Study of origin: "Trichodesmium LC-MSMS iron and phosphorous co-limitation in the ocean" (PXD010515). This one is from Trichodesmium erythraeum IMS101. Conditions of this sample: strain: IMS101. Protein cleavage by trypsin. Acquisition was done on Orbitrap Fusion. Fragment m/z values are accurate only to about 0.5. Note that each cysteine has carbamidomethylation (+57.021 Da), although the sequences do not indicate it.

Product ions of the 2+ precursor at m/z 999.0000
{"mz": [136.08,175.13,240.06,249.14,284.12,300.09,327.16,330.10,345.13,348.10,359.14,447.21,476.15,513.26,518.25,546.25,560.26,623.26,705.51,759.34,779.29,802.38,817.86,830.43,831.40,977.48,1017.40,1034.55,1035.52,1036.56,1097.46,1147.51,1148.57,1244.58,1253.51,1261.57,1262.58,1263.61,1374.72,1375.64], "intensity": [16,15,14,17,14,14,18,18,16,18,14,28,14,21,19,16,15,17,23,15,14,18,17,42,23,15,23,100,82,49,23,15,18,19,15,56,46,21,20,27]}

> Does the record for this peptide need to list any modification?
No modifications to list.

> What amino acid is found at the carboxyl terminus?
Arginine, symbol R.

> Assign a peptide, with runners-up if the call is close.
  MDTQFINIGFGNIVSANR (confident)

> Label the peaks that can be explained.
y1 = 175.13; y4 = 447.21; y5 = 546.25; y8 = 830.43; y9 = 977.48; y10 = 1034.55; y10++ = 518.25; y11 = 1147.51; y12 = 1261.57; y13 = 1374.72; b3 = 348.10; b4 = 476.15; b5 = 623.26; y10-NH3 = 1017.40; y12-NH3 = 1244.58; b3-H2O = 330.10; y8 iso1 = 831.40; y10 iso1 = 1035.52; y12 iso1 = 1262.58

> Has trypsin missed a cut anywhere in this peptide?
None were missed.

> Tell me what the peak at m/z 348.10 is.
That's b3 at m/z 348.10, in other words the first 3 residues (MDT), charge 1+.

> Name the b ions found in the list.
b3, b4 and b5.